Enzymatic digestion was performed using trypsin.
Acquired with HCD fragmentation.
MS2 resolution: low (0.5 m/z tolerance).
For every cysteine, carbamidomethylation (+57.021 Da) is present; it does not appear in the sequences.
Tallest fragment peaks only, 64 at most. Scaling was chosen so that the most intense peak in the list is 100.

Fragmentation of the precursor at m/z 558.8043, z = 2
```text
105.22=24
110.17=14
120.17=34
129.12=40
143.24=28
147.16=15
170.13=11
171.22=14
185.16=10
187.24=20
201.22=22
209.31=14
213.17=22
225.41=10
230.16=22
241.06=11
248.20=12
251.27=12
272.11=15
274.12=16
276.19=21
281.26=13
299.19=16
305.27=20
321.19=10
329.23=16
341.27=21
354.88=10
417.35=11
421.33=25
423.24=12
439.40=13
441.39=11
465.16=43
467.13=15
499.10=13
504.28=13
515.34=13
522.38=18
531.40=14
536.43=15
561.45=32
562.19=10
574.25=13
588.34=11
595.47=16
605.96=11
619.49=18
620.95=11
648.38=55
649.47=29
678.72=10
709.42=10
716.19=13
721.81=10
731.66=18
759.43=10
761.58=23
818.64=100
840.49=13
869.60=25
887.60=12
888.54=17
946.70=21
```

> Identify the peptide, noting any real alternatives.
AVQGISGEVTR (confidence 0.99)

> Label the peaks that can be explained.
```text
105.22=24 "?"
110.17=14 "?"
120.17=34 "?"
129.12=40 "?"
143.24=28 "a2"
147.16=15 "?"
170.13=11 "?"
171.22=14 "b2"
185.16=10 "?"
187.24=20 "?"
201.22=22 "?"
209.31=14 "?"
213.17=22 "?"
225.41=10 "?"
230.16=22 "?"
241.06=11 "?"
248.20=12 "?"
251.27=12 "?"
272.11=15 "?"
274.12=16 "?"
276.19=21 "y2"
281.26=13 "b3-H2O or y5^2"
299.19=16 "b3"
305.27=20 "?"
321.19=10 "?"
329.23=16 "?"
341.27=21 "?"
354.88=10 "?"
417.35=11 "?"
421.33=25 "?"
423.24=12 "?"
439.40=13 "?"
441.39=11 "?"
465.16=43 "y9-H2O^2"
467.13=15 "?"
499.10=13 "?"
504.28=13 "y4"
515.34=13 "?"
522.38=18 "?"
531.40=14 "?"
536.43=15 "?"
561.45=32 "y5"
562.19=10 "?"
574.25=13 "?"
588.34=11 "?"
595.47=16 "b7-H2O"
605.96=11 "?"
619.49=18 "?"
620.95=11 "?"
648.38=55 "y6"
649.47=29 "y6 iso1"
678.72=10 "?"
709.42=10 "?"
716.19=13 "?"
721.81=10 "?"
731.66=18 "?"
759.43=10 "?"
761.58=23 "y7"
818.64=100 "y8"
840.49=13 "?"
869.60=25 "?"
887.60=12 "?"
888.54=17 "?"
946.70=21 "y9"
```

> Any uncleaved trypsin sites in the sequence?
Missed sites: 0.

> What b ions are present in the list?
b2 and b3.

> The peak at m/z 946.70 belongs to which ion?
The ion at m/z 946.70 is y9, corresponding to the last 9 residues (QGISGEVTR), charge 1+.